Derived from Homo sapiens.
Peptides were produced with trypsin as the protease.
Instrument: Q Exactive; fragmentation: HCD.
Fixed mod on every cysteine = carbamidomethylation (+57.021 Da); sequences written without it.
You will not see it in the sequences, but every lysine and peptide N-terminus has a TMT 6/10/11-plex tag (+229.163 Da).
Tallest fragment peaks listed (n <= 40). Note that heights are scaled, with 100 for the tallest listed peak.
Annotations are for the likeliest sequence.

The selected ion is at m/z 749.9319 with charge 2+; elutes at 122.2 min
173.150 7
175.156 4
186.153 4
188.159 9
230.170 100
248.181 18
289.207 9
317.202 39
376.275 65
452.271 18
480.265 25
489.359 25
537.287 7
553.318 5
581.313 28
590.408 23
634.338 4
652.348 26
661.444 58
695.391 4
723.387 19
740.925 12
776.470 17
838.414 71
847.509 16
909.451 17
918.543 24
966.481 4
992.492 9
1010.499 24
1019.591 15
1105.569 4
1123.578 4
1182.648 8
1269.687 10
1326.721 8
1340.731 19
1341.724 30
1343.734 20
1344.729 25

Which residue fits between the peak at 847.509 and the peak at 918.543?
The two peaks differ by 71.034; this matches alanine (A), residue mass 71.037.

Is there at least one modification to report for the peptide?
None to report.

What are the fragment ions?
230.170 tag ion, 289.207 a_1, 317.202 b_1, 376.275 y_1, 452.271 a_2, 480.265 b_2, 489.359 y_2, 553.318 a_3, 581.313 b_3, 590.408 y_3, 634.338 b_4-H2O, 652.348 b_4, 661.444 y_4, 695.391 a_5, 723.387 b_5, 740.925 precursor-H2O 2+, 776.470 y_5, 838.414 b_6, 847.509 y_6, 909.451 b_7, 918.543 y_7, 992.492 b_8-H2O, 1010.499 b_8, 1019.591 y_8, 1105.569 b_9-H2O, 1123.578 b_9, 1182.648 y_9

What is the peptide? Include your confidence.
SYTAADATLK (very high)

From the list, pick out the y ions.
y1, y2, y3, y4, y5, y6, y7, y8 and y9.

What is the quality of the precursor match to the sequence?
The m/z calculates to 749.9295, so the error is +3.2 ppm.

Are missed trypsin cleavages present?
It has none.